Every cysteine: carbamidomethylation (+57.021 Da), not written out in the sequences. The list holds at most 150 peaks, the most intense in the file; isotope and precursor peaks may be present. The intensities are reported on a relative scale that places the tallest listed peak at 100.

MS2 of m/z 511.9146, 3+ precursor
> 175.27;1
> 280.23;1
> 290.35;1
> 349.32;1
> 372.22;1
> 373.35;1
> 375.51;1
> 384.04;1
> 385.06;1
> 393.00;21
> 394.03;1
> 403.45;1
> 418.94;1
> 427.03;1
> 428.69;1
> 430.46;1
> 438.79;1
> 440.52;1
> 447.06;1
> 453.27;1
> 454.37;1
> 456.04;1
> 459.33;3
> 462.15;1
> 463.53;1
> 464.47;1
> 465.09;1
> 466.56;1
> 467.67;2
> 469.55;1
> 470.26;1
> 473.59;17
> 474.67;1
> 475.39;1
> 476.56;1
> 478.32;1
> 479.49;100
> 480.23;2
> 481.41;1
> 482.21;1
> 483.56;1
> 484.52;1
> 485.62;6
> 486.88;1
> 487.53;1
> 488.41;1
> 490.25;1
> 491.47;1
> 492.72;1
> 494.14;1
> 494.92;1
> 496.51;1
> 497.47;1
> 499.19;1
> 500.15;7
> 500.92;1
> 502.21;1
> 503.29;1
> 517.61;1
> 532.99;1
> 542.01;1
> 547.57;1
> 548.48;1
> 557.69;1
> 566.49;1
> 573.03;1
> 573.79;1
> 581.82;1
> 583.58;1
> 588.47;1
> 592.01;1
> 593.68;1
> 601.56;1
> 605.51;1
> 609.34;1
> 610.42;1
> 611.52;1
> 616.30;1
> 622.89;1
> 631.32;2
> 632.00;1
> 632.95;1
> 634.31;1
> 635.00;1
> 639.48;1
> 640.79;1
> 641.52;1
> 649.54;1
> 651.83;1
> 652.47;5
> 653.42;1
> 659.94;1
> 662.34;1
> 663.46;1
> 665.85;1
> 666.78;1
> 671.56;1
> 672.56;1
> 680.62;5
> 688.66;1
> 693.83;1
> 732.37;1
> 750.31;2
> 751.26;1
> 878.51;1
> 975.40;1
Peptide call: GTGRPNS[Phospho]PQRLDR, probability 0.90
PTMs: phosphorylation on S7; Elemental formula: C58H101N24O23P; Mass error: +0.7 ppm; Intensity explained: 65%; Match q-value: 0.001; Protein match: CD2 antigen cytoplasmic tail-binding protein 2 (Cd2bp2, Q9CWK3); Position in protein: 190-202; Precursor neutral mass: 1532.722 Da
Assignments: 479.49 (prec-H3PO4+++); 393.00 (y6++); 652.47 (b7-H3PO4+); 680.62 (b12++); 459.33 (y11+++); 653.42 (b7-H3PO4+ iso1)

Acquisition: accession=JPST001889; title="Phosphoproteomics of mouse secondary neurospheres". The sample material stems from Mus musculus. Recorded for this sample: material: secondary neurospheres (neural stem cells). Peptides were generated by digestion with trypsin. Acquisition instrument: LTQ Orbitrap. The fragment scans are low resolution (about ±0.5 m/z).